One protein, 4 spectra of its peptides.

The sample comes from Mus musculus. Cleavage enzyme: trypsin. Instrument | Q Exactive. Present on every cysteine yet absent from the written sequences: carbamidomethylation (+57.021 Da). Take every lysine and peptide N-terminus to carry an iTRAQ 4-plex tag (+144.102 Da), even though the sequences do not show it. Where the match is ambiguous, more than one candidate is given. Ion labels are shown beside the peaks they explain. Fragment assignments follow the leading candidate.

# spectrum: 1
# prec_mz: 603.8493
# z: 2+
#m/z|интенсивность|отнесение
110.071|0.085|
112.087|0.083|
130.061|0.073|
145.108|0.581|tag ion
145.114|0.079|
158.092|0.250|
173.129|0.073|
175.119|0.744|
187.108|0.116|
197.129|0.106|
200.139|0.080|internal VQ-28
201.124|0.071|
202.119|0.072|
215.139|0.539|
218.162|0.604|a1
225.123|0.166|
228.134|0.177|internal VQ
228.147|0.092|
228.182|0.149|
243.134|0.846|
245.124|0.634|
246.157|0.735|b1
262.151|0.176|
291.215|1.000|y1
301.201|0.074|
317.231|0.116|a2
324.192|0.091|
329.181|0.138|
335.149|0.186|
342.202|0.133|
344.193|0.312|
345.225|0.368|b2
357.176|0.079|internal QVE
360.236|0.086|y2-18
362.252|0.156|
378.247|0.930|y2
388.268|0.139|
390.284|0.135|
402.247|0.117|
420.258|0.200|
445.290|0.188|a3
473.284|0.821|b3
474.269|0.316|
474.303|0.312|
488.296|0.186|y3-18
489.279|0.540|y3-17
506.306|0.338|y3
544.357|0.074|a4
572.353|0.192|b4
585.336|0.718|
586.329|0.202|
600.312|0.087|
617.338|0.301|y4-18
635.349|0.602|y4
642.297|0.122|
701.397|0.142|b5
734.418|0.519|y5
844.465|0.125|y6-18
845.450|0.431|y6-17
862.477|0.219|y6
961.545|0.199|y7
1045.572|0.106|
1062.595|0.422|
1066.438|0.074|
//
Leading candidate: TVQVEQSK
ID confidence: high, 99%
Other candidates: nothing close

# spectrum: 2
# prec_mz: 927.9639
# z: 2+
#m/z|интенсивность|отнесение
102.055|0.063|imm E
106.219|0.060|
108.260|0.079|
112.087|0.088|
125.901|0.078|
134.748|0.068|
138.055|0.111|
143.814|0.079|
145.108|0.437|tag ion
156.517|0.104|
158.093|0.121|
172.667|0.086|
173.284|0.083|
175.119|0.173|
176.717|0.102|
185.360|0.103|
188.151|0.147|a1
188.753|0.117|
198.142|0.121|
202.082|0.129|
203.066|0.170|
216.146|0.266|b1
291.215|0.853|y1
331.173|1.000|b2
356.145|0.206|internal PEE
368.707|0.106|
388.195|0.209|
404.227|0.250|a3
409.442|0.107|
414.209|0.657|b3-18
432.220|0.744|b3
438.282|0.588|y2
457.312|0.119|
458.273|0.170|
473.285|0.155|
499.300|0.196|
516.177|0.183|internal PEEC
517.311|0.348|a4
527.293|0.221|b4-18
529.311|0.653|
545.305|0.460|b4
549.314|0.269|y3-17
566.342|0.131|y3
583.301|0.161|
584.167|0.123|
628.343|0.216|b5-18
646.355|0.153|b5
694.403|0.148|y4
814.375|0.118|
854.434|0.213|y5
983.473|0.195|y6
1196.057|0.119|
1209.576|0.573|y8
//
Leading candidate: ADTLTPEECQQFK
ID confidence: high, 99%
Other candidates: nothing close

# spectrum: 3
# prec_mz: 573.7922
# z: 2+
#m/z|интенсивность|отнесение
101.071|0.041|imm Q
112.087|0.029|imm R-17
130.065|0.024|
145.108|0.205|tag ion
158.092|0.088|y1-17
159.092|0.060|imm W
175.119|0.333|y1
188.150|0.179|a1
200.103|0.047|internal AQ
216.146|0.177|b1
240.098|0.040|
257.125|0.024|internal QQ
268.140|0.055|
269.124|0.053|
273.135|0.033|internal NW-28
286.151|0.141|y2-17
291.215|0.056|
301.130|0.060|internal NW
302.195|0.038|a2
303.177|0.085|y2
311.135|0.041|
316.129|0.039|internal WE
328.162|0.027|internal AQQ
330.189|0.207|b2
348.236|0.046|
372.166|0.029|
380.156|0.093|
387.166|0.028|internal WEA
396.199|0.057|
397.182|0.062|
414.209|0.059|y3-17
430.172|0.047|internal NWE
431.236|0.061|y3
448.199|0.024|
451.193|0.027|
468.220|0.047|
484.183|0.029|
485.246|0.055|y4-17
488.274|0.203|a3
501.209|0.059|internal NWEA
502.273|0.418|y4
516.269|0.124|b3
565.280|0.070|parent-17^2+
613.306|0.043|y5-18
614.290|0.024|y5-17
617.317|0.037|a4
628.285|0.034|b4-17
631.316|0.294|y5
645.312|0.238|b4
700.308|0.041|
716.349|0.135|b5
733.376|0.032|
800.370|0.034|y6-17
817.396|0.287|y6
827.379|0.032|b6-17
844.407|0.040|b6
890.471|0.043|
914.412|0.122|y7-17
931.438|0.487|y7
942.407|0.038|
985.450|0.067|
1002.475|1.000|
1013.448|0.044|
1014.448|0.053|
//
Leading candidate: ANWEAQQR
ID confidence: high, 99%
Other candidates: nothing close

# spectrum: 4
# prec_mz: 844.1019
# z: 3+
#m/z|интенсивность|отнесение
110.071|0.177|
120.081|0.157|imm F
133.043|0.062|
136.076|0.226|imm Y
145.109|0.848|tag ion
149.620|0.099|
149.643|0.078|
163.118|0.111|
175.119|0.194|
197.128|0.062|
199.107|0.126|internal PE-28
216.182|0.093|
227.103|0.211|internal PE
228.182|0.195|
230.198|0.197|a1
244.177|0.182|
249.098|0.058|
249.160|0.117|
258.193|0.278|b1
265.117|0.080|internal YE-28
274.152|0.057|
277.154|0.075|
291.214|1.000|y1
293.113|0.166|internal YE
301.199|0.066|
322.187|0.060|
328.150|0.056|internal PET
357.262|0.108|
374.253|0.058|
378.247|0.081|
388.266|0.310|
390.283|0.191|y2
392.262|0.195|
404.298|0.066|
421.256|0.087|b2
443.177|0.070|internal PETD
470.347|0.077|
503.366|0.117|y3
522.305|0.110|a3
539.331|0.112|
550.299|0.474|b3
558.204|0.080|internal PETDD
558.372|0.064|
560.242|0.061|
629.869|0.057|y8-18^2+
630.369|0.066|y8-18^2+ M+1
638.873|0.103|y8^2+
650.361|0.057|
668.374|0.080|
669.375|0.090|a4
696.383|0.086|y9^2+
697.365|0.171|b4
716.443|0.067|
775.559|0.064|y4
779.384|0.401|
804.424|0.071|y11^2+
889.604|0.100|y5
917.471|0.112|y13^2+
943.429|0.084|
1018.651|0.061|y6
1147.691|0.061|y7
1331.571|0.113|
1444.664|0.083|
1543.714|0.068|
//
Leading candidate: IYEFPETDDEEENKLVK
ID confidence: high, 99%
Other candidates: nothing close

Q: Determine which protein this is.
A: Septin-7 (Septin7, O55131).

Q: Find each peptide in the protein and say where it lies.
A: TVQVEQSK (89-96), ADTLTPEECQQFK (195-207), IYEFPETDDEEENKLVK (221-237), ANWEAQQR (408-415).

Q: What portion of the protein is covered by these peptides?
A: 46 of 436 residues, which is 11%.